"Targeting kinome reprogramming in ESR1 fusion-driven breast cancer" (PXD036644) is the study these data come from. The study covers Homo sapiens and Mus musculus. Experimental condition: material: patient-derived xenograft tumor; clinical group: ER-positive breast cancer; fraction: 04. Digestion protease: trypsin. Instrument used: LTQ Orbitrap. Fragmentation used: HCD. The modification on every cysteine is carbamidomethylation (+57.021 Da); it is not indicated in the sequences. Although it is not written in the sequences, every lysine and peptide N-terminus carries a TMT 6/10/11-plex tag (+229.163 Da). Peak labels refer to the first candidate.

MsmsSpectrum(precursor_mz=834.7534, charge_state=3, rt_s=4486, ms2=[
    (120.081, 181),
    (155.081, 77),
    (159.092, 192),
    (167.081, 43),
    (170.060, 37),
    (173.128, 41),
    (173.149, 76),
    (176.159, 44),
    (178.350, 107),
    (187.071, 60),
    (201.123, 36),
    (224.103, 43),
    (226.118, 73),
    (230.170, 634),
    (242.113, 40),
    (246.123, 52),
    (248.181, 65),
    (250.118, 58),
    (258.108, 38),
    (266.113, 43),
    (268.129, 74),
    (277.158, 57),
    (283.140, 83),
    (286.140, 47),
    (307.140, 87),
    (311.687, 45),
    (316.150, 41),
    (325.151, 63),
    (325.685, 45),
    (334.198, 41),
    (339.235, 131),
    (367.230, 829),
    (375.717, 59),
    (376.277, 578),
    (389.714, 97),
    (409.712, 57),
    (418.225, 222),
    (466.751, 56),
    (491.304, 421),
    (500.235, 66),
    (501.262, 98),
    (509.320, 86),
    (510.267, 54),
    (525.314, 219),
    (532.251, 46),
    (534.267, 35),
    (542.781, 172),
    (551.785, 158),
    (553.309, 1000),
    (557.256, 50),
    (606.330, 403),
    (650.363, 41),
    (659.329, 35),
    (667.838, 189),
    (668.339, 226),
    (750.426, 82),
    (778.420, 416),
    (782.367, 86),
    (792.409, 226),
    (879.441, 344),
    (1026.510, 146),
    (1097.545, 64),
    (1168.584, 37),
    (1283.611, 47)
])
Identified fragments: 376.277 y1, 491.304 y2, 606.330 y3, 792.409 y4, 879.441 y5, 1026.510 y6, 1097.545 y7, 1168.584 y8, 1283.611 y9, 367.230 b1, 553.309 b2, 277.158 b2 2+, 650.363 b3, 325.685 b3 2+, 778.420 b4, 389.714 b4 2+, 418.225 b5 2+, 466.751 b6 2+, 510.267 b7 2+, 667.838 b10 2+, 409.712 b5-NH3 2+, 501.262 b7-H2O 2+, 551.785 b8-H2O 2+, 659.329 b10-NH3 2+, 339.235 a1, 525.314 a2, 750.426 a4, 155.081 internal GP, 173.128 internal TV-CO, 187.071 internal DA, 201.123 internal TV, 224.103 internal GPS-H2O, 226.118 internal PQ, 242.113 internal GPS, 258.108 internal DAA, 268.129 internal PST-H2O, 283.140 internal PQG, 286.140 internal PST, 316.150 internal TVD, 500.235 internal PSTVD, 120.081 Imm-F, 159.092 Imm-W, 230.170 whole tag, 668.339 b10 2+ isotope
Assignment: HWPQGPSTVDAAFSWDDK (very strong)
Elemental formula: C109[13C]8H166N26[15N]2O33
Monoisotopic mass: 2501.2381 Da
Error: +0.1 ppm
Intensity explained: 86%
Cleavages seen: 16 of 17
From protein: Hemopexin (Hpx, Q91X72)
Organism: Mus musculus
Peptide ends: one end was not made by the enzyme
Residues the ladder does not order: T8-V9